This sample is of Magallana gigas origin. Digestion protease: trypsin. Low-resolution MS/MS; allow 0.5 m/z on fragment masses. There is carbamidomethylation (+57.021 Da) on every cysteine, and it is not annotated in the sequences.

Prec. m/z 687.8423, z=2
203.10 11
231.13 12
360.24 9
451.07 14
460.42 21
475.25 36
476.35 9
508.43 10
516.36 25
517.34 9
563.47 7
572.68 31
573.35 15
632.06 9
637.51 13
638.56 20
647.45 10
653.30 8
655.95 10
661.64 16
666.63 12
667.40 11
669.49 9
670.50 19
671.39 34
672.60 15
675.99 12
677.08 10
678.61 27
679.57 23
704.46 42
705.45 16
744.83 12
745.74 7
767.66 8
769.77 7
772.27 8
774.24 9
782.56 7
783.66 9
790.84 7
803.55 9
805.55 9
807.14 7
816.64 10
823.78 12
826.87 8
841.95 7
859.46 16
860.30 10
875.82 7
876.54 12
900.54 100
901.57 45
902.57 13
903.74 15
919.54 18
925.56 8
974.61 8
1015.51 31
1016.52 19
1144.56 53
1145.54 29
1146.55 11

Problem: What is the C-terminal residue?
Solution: Arginine [R].

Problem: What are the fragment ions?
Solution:
- 900.54: y8
- 1144.56: y10
- 901.57: y8 isotope
- 704.46: y6
- 475.25: b4
- 671.39: b6
- 1015.51: y9
- 572.68: y10++
- 1145.54: y10 isotope
- 516.36: y4
- 638.56: y11++
- 1016.52: y9 isotope
- 705.45: y6 isotope
- 859.46: b8
- 451.07: y8++
- 231.13: b2
- 203.10: a2
- 508.43: y9++
- 860.30: b8 isotope
- 647.45: y5
- 476.35: b4 isotope
- 803.55: y7
- 360.24: b3
- 517.34: y4 isotope
- 653.30: b6-H2O

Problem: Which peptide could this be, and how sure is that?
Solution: VMEDPVGMDILR [very high, 99%]

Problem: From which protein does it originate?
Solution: Niemann-Pick C1 protein (CGI_10004512, K1QD13), residues 1690 to 1701 (shared; other genes: 1).

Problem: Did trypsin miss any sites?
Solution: No.

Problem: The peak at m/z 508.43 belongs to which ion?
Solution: The peak at m/z 508.43 comes from y9++, that is, the last 9 residues (DPVGMDILR), charge 2+.

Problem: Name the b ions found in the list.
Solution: b2, b3, b4, b6 and b8.